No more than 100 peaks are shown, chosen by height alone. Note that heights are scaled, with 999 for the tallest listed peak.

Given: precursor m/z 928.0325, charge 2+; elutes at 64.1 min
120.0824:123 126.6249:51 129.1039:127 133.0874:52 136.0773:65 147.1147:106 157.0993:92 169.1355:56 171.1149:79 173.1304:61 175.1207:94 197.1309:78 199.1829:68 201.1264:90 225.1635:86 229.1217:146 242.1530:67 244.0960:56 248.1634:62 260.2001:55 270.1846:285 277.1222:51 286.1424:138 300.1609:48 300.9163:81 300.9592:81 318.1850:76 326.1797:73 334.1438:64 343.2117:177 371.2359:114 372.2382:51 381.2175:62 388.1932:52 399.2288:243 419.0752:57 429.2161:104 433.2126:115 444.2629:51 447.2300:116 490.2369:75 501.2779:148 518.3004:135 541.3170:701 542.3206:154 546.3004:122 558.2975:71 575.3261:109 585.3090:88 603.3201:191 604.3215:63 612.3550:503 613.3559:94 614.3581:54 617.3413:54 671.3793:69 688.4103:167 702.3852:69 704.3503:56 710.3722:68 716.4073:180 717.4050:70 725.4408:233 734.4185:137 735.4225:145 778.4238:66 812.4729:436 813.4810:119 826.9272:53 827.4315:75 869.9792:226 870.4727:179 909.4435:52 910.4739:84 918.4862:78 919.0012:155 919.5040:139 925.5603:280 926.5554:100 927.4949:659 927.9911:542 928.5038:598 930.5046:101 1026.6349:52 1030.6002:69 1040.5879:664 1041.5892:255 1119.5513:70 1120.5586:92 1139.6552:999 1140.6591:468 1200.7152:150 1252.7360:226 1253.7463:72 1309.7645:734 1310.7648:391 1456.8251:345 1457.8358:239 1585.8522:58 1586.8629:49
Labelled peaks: 120.0824 [Imm-F] | 129.1039 [int GV-CO] | 157.0993 [int GV] | 171.1149 [b2] | 173.1304 [int LS-CO] | 175.1207 [y1] | 201.1264 [int LS] | 229.1217 [int VE] | 270.1846 [b3] | 277.1222 [int EF] | 286.1424 [int GVE] | 318.1850 [int FGI] | 334.1438 [int EFG] | 343.2117 [y3] | 371.2359 [a4] | 372.2382 [a4 iso1] | 381.2175 [b4-H2O] | 399.2288 [b4] | 433.2126 [int GVEF] | 444.2629 [y4] | 447.2300 [int EFGI] | 518.3004 [a5] | 541.3170 [y5] | 542.3206 [y5 iso1] | 546.3004 [b5] | 575.3261 [a6] | 585.3090 [b6-H2O] | 603.3201 [b6] | 604.3215 [b6 iso1] | 612.3550 [y6] | 613.3559 [y6 iso1] | 614.3581 [y6 iso2] | 688.4103 [a7] | 716.4073 [b7] | 717.4050 [b7 iso1] | 725.4408 [y7] | 812.4729 [y8] | 813.4810 [y8 iso1] | 925.5603 [y9] | 926.5554 [y9 iso1] | 930.5046 [b9] | 1040.5879 [y10] | 1041.5892 [y10 iso1] | 1139.6552 [y11] | 1140.6591 [y11 iso1] | 1252.7360 [y12] | 1253.7463 [y12 iso1] | 1309.7645 [y13] | 1310.7648 [y13 iso1] | 1456.8251 [y14] | 1457.8358 [y14 iso1]
Proposed sequence: LGVEFGIVDLSLAPTPAR (secure, 99%)
PTMs: none
Calculated monoisotopic mass: 1854.0251 Da
Precursor error: +13.7 ppm
Intensity explained: 65%
Order not fixed by the main ion series: L1-G2, P16-A17

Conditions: Cells lysed in 8 M urea by bead beating, reduced (DTT), alkylated (chloroacetamide), trypsin digested, desalted; nanoLC C18 50 min gradient on Q Exactive HF-X, DDA, HCD, positive mode, label-free quantification. Conditions of this sample: material: bacterial cells; medium: meat simulation medium; time: exponential growth phase. Digestion of the proteins employed trypsin. Fragment spectra were generated by HCD and measured on Q Exactive HF-X.